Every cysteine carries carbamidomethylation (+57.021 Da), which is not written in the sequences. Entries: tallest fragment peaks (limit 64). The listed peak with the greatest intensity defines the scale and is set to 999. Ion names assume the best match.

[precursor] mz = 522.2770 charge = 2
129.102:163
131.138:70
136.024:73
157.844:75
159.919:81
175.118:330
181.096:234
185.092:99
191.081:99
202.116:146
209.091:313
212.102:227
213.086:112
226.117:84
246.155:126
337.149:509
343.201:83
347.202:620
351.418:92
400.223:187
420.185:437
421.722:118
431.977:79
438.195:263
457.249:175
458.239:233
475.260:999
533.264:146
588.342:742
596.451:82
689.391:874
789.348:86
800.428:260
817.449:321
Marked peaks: 475.260: y4, 689.391: y6, 588.342: y5, 347.202: y3, 337.149: b3-H2O, 175.118: y1, 817.449: y7, 209.091: b2-H2O, 438.195: b4-H2O, 800.428: y7-NH3, 400.223: y7-H2O^2+, 457.249: y4-H2O, 246.155: y2, 226.117: int PQ
Proposed peptide: EPQTLQTAR
Confidence: secure
Not ruled out: n/a
Mods: none
Molecular formula: C43H74N14O16
Mass error: -1.2 ppm
Share of listed intensity explained: 68%
Cleavages seen: 7 of 8
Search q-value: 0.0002
Protein: Choline/ethanolamine kinase (cka-1, O17610)
Organism: Caenorhabditis elegans
Measured neutral mass: 1042.539 Da
Residues whose order the peaks leave open: E1-P2

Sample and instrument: The sample derives from Caenorhabditis elegans. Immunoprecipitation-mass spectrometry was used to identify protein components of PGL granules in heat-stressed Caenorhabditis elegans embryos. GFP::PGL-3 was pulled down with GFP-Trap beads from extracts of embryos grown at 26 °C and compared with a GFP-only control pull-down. Protein cleavage by trypsin. The instrument was Orbitrap Exploris 480, and the fragmentation method was HCD.